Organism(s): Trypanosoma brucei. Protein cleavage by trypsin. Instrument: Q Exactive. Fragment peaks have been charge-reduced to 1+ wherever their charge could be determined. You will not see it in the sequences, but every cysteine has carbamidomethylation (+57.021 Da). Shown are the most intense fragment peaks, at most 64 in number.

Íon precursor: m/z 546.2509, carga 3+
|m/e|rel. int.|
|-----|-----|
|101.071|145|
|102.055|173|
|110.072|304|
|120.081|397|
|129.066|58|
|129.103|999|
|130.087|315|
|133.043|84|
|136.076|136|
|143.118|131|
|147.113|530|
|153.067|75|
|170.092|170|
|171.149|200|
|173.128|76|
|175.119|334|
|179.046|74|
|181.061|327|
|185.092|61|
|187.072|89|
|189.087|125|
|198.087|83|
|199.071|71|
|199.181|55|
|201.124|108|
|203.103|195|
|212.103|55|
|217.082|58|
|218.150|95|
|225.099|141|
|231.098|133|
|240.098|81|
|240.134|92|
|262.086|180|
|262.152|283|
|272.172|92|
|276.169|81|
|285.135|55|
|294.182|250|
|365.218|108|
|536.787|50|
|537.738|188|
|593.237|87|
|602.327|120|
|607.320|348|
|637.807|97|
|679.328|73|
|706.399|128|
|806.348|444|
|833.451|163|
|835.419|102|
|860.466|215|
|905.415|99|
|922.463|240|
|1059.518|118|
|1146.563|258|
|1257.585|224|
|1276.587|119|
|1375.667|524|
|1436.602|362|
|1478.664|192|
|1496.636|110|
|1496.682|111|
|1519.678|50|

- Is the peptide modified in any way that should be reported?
  Yes; oxidation on M2.

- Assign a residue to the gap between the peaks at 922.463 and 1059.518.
  The gap equals 137.055 and corresponds to histidine (H), which has a residue mass of 137.059.

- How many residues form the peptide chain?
  15 residues.

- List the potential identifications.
  1) NM[Oxidation]TQSHSEVGNAAFK	0.99

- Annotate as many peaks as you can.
  147.11 y1, 294.18 y2, 365.22 y3, 607.32 y6, 706.40 y7, 835.42 y8, 922.46 y9, 1059.52 y10, 1146.56 y11, 637.81 y12^2+, 1375.67 y13, 262.09 b2, 129.10 y1-18, 130.09 y1-17, 276.17 y2-18, 1257.59 y12-17, 679.33 y13-18^2+, 198.09 b2-64, 101.07 immonium Q, 102.06 immonium E, 110.07 immonium H, 120.08 immonium F

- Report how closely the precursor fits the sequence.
  A theoretical m/z of 546.2510 puts the error at -0.2 ppm.